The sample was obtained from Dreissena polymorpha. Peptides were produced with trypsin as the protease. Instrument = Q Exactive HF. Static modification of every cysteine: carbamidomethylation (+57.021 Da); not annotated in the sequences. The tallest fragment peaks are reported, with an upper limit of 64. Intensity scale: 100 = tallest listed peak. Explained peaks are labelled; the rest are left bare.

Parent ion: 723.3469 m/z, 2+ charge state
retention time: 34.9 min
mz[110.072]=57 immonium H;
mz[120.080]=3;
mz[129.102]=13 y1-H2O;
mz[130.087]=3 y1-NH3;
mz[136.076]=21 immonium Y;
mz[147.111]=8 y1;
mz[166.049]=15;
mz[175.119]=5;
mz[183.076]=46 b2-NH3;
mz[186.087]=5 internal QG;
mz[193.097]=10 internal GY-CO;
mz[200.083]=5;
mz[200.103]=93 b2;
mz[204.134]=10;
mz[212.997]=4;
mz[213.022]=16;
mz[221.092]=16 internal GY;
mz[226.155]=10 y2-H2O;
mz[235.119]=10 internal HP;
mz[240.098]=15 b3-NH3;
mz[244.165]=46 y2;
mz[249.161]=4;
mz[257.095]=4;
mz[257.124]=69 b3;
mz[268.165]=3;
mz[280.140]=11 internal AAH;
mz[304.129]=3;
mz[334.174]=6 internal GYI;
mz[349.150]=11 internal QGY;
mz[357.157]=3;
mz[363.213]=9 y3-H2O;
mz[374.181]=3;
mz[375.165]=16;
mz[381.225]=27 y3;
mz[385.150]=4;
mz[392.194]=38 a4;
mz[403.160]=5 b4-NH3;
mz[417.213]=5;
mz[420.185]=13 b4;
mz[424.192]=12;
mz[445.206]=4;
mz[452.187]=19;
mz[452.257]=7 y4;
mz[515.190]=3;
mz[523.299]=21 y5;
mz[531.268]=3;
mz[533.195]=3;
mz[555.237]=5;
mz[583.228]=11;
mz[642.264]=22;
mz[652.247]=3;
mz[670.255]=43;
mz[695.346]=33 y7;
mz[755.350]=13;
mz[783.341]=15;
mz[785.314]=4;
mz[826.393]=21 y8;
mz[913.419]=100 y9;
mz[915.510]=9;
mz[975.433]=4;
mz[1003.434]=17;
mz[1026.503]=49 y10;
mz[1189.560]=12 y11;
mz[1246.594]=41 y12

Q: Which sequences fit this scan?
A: AQGYISMGDAAHPK
Confidence: high

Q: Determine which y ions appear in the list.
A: y1, y2, y3, y4, y5, y7, y8, y9, y10, y11 and y12.

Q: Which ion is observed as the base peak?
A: m/z 913.419: y9, the last 9 residues (SMGDAAHPK), charge 1+.

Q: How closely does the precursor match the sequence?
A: Theoretical m/z = 723.3457, thus error = +1.6 ppm.